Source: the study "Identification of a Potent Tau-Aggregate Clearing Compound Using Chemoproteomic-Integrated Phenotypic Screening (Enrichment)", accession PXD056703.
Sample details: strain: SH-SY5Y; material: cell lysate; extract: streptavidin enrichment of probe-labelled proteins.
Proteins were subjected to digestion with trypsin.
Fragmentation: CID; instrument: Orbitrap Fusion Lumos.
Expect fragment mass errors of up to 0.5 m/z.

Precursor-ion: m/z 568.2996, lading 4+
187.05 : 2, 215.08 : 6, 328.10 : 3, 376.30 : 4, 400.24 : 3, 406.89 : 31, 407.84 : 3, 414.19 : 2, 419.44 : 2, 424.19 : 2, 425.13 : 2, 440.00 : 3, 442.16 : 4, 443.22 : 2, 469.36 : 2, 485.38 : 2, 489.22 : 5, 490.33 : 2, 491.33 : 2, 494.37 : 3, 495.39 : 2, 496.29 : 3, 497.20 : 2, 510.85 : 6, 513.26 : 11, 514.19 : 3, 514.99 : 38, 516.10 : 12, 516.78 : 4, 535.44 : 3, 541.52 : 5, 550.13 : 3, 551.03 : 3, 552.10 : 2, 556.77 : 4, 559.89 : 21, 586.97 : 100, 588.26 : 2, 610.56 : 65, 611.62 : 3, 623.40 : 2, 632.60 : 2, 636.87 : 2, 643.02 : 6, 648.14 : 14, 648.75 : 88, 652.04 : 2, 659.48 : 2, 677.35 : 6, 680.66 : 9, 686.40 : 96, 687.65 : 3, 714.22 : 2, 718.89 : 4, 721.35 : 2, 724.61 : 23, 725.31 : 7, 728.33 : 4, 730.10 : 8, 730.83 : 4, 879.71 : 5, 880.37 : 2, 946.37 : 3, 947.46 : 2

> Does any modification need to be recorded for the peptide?
Yes, as follows: a TMT 6/10/11-plex tag on K18.

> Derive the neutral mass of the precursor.
Computed: 2269.169 Da. Method: (m/z − 1.00728) × 4.

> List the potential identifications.
- VDINAPDVEVHGPDWHLK[TMT6plex] 0.99

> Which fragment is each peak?
586.97 y13(3+) | 686.40 y16(3+) | 648.75 y15(3+) | 610.56 y14(3+) | 406.89 y4(2+) | 724.61 y17(3+) | 513.26 b5 | 730.10 b14(2+) | 725.31 b7 | 215.08 b2 | 442.16 b4 | 376.30 y1 | 328.10 b3 | 514.19 b5 isotope | 659.48 y9(2+) | 424.19 b4-18 | 187.05 a2

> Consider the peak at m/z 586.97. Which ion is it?
The ion y13(3+) accounts for m/z 586.97: the last 13 residues (PDVEVHGPDWHLK), charge 3+.

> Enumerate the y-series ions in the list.
y1, y4, y9, y13, y14, y15, y16 and y17.